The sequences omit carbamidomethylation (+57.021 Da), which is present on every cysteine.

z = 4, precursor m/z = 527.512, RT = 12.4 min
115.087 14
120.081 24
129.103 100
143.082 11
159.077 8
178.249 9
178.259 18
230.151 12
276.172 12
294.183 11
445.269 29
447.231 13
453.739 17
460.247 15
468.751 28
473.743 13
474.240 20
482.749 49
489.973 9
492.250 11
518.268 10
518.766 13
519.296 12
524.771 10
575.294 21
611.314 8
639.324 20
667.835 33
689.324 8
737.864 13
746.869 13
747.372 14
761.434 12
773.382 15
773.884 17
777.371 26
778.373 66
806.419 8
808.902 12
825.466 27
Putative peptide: AAGTTAAAGTGGATEQPPRHRE
Conf.: good, 90%
Next best: none in contention
Molecular formula: C85H139N31O32; Theoretical neutral mass: 2106.0202 Da; Backbone bonds with an ion: 7 of 21; Source protein: U4/U6.U5 tri-snRNP-associated protein 1 (SART1, O43290); Species: Homo sapiens; Precursor neutral mass: 2106.019 Da
Assignments: y(12)²⁺ = 667.84, y(9)²⁺ = 575.29, y(11)²⁺ = 639.32, b(10) = 773.38, y(7)²⁺ = 460.25, y(14)²⁺ M+1 = 747.37, a(2) = 115.09, y(14)-H2O²⁺ = 737.86, y(14)²⁺ = 746.87, y(16)-H2O²⁺ = 808.90, b(2) = 143.08, y(8)²⁺ = 524.77

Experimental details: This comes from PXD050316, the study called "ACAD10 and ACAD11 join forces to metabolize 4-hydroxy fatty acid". Sample origin: Homo sapiens. Sample conditions: material: cell lysate affinity pull-down; extract: anti-HA pull-down. The peptides result from digestion with Glu-C. Spectra from Orbitrap Fusion Lumos, fragmentation method HCD.